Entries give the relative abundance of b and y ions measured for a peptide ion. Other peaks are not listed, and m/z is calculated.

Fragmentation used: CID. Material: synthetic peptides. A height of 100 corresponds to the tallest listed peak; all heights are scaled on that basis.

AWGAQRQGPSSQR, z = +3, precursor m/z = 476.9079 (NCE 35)
152.092 : 1 y_2^2
175.119 : 1 y_1
239.124 : 1 y_4^2
258.124 : 20 b_2
287.651 : 2 y_5^2
303.178 : 1 y_2
315.145 : 2 b_3
316.162 : 1 y_6^2
335.675 : 1 b_6^2
380.191 : 1 y_7^2
386.182 : 2 b_4
390.210 : 1 y_3
399.704 : 2 b_7^2
428.215 : 3 b_8^2
458.241 : 5 y_8^2
476.741 : 1 b_9^2
514.241 : 1 b_5
520.257 : 1 b_10^2
522.271 : 10 y_9^2
557.789 : 8 y_10^2
574.294 : 3 y_5
586.300 : 100 y_11^2
627.802 : 1 b_12^2
631.316 : 2 y_6
670.342 : 1 b_6
679.340 : 2 y_12^2
759.374 : 1 y_7
798.401 : 1 b_7
855.422 : 1 b_8
915.476 : 1 y_8
1039.507 : 1 b_10
1043.534 : 1 y_9
1114.571 : 1 y_10

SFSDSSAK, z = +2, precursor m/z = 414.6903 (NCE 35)
147.113 : 1 y_1
218.150 : 1 y_2
235.108 : 32 b_2
254.124 : 1 y_5^2
297.640 : 1 y_6^2
305.182 : 1 y_3
322.140 : 2 b_3
371.174 : 2 y_7^2
392.214 : 3 y_4
437.167 : 1 b_4
507.241 : 4 y_5
524.199 : 1 b_5
594.273 : 100 y_6
611.231 : 1 b_6
682.268 : 1 b_7
741.341 : 1 y_7

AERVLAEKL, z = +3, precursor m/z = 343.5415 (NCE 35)
132.102 : 10 y_1
179.098 : 1 b_3^2
195.123 : 4 y_3^2
201.087 : 9 b_2
228.632 : 7 b_4^2
260.197 : 4 y_2
285.174 : 58 b_5^2
287.184 : 46 y_5^2
320.692 : 20 b_6^2
336.718 : 5 y_6^2
357.188 : 8 b_3
385.214 : 3 b_7^2
389.239 : 14 y_3
414.769 : 37 y_7^2
449.261 : 38 b_8^2
456.257 : 24 b_4
460.277 : 100 y_4
479.290 : 35 y_8^2
569.341 : 7 b_5
573.361 : 11 y_5
640.378 : 1 b_6
672.429 : 1 y_6
769.420 : 1 b_7

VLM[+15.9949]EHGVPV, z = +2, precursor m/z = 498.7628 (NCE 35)
213.160 : 1 b_2
215.139 : 63 y_2
314.207 : 1 y_3
319.169 : 1 y_6^2
342.163 : 1 b_6^2
360.195 : 1 b_3
371.229 : 1 y_4
391.697 : 1 b_7^2
440.223 : 9 b_8^2
449.229 : 2 y_8^2
489.238 : 15 b_4
508.288 : 1 y_5
626.297 : 1 b_5
637.330 : 1 y_6
683.318 : 1 b_6
782.387 : 100 b_7
784.366 : 4 y_7
879.439 : 1 b_8
897.450 : 1 y_8

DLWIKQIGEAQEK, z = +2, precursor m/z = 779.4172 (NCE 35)
229.118 : 2 b_2
276.155 : 5 y_2
331.161 : 1 y_6^2
404.214 : 4 y_3
415.198 : 52 b_3
449.263 : 1 b_7^2
451.733 : 1 y_8^2
475.251 : 31 y_4
515.780 : 13 y_9^2
528.282 : 19 b_4
542.295 : 1 b_9^2
572.322 : 18 y_10^2
577.814 : 1 b_10^2
604.294 : 10 y_5
656.377 : 6 b_5
661.315 : 71 y_6
665.362 : 62 y_11^2
706.364 : 3 b_12^2
721.904 : 67 y_12^2
774.399 : 2 y_7
784.435 : 11 b_6
897.519 : 25 b_7
902.458 : 61 y_8
954.541 : 4 b_8
1030.553 : 100 y_9
1083.583 : 10 b_9
1143.637 : 38 y_10
1154.620 : 5 b_10
1282.679 : 6 b_11
1329.716 : 4 y_11
1411.722 : 7 b_12

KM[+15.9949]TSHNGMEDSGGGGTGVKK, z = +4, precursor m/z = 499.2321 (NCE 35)
147.113 : 3 y_1
187.642 : 1 y_3^2
189.096 : 1 b_3^2
197.127 : 1 y_6^3
201.097 : 1 b_5^3
216.134 : 3 y_7^3
216.152 : 3 y_4^2
235.141 : 1 y_8^3
239.111 : 1 b_6^3
258.118 : 1 b_7^3
266.676 : 4 y_5^2
275.208 : 4 y_2
276.138 : 1 b_2
283.159 : 1 y_10^3
295.187 : 6 y_6^2
301.142 : 10 b_5^2
321.502 : 1 y_11^3
323.698 : 12 y_7^2
352.208 : 18 y_8^2
358.163 : 12 b_6^2
364.516 : 1 y_12^3
374.276 : 2 y_3
377.185 : 1 b_3
380.719 : 15 y_9^2
383.155 : 3 b_10^3
386.674 : 6 b_7^2
408.196 : 1 y_13^3
412.166 : 2 b_11^3
424.235 : 56 y_10^2
427.203 : 1 y_14^3
431.173 : 22 b_12^3
431.298 : 22 y_4
450.180 : 7 b_13^3
452.194 : 12 b_8^2
464.217 : 3 b_4
465.217 : 7 y_15^3
469.187 : 6 b_14^3
481.749 : 20 y_11^2
488.194 : 7 b_15^3
510.904 : 2 y_16^3
516.716 : 12 b_9^2
521.877 : 3 b_16^3
532.345 : 11 y_5
539.914 : 1 y_17^3
540.884 : 1 b_17^3
546.270 : 15 y_12^2
573.597 : 14 y_18^3
574.229 : 34 b_10^2
589.367 : 10 y_6
601.276 : 18 b_5
611.790 : 11 y_13^2
616.605 : 48 b_19^3
617.745 : 15 b_11^2
622.609 : 100 y_19^3
640.301 : 25 y_14^2
646.256 : 21 b_12^2
646.388 : 21 y_7
674.766 : 8 b_13^2
697.322 : 20 y_15^2
703.277 : 14 b_14^2
703.410 : 14 y_8
715.319 : 1 b_6
731.788 : 11 b_15^2
760.431 : 7 y_9
765.852 : 1 y_16^2
772.341 : 1 b_7
782.312 : 1 b_16^2
809.368 : 1 y_17^2
810.823 : 5 b_17^2
847.463 : 3 y_10
860.357 : 9 b_18^2
903.381 : 1 b_8
962.490 : 1 y_11
1032.424 : 1 b_9
1091.533 : 1 y_12
1147.451 : 1 b_10
1222.573 : 1 y_13

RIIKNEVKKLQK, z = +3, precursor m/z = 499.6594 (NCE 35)
147.113 : 3 y_1
192.142 : 1 b_3^2
194.631 : 1 y_3^2
256.189 : 1 b_4^2
270.192 : 5 b_2
275.171 : 3 y_2
313.211 : 9 b_5^2
322.726 : 2 y_5^2
372.261 : 32 y_6^2
377.732 : 23 b_6^2
383.277 : 36 b_3
388.255 : 11 y_3
427.266 : 25 b_7^2
436.782 : 5 y_7^2
491.314 : 22 b_8^2
493.803 : 77 y_8^2
511.371 : 37 b_4
516.350 : 17 y_4
555.361 : 13 b_9^2
557.851 : 1 y_9^2
611.903 : 49 b_10^2
614.393 : 2 y_10^2
625.414 : 9 b_5
644.445 : 31 y_5
670.935 : 6 y_11^2
675.933 : 100 b_11^2
743.514 : 16 y_6
754.457 : 28 b_6
853.525 : 12 b_7
872.556 : 3 y_7
981.620 : 5 b_8
986.599 : 1 y_8
1109.715 : 1 b_9
1114.694 : 1 y_9
1222.799 : 1 b_10
1227.778 : 1 y_10

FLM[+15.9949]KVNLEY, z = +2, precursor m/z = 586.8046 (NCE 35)
182.081 : 17 y_1
261.160 : 19 b_2
311.124 : 9 y_2
318.183 : 1 b_5^2
375.204 : 1 b_6^2
383.211 : 1 y_6^2
408.195 : 12 b_3
424.208 : 10 y_3
431.746 : 8 b_7^2
456.728 : 10 y_7^2
496.268 : 100 b_8^2
513.270 : 11 y_8^2
536.290 : 8 b_4
538.251 : 9 y_4
635.359 : 15 b_5
637.319 : 4 y_5
749.401 : 16 b_6
765.414 : 21 y_6
862.486 : 44 b_7
912.450 : 51 y_7
991.528 : 50 b_8
1025.534 : 1 y_8